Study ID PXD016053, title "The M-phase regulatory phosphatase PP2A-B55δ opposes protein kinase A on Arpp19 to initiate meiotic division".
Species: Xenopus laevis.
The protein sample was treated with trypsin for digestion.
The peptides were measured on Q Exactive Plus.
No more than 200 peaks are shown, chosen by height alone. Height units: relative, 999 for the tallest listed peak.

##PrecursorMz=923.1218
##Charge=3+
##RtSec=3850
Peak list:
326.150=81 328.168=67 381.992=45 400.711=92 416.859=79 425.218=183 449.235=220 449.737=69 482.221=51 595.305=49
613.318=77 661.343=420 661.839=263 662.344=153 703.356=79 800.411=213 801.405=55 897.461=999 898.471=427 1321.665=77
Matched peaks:
703.356 y7
800.411 y8 +P
400.711 y8^2
897.461 y9 +P
449.235 y9^2
1321.665 y13
661.343 y13^2
613.318 b6
482.221 b5-H2O
595.305 b6-H2O
326.150 internal PPM
328.168 internal PMV
425.218 internal PPMV
449.737 y9^2 M+1
661.839 y13^2 M+1
662.344 y13^2 M+2
898.471 y9 M+1
Plausible peptides: {"EADALLQSMGITSEPPMVPPPTSPSSK": "60%"}